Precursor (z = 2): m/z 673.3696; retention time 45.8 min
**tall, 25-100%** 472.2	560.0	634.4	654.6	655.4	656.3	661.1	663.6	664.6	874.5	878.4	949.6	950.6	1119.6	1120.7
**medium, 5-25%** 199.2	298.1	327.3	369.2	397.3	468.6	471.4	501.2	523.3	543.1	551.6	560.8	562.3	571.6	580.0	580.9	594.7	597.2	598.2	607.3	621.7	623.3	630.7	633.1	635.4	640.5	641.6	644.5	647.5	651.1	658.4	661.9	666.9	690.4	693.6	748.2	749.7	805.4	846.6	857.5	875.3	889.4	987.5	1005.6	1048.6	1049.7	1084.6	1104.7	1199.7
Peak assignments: 472.2 = y4+, 878.4 = y7+ +ENY, 949.6 = y8+ +A, 1048.6 = y9+ +V, 1119.6 = y10+ +A, 298.1 = b3+ +LLA, 397.3 = b4+ +V, 468.6 = b5+ +A, 597.2 = b6+ +E, 874.5 = b8+ +NY, 1199.7 = b11+ +PDL, 857.5 = b8-NH3+, 199.2 = a2+, 369.2 = a4+, 664.6 = precursor-H2O++, 950.6 = y8+ M+1, 1120.7 = y10+ M+1
Sequence: LLAVAENYPDLK
Certainty: confident
Chemical formula: C62H100N14O19
Monoisotopic mass: 1344.7289 Da
Explained intensity: 35%
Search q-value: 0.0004
Measured neutral mass: 1344.725 Da
Residues the ladder does not order: N7-Y8, P9-L11

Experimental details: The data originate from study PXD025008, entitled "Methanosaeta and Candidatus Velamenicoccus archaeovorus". Recorded for this sample: run type: fraction series; organism: Methanosaeta and Candidatus Velamenicoccus archaeovorus (enrichment culture); material: cells; medium: methanogenic medium with limonene as carbon source; fraction: gel slice 01. Protease used: trypsin. The mass spectrometer used was LTQ Orbitrap Velos, with CID as the fragmentation method. Expect fragment mass errors of up to 0.5 m/z.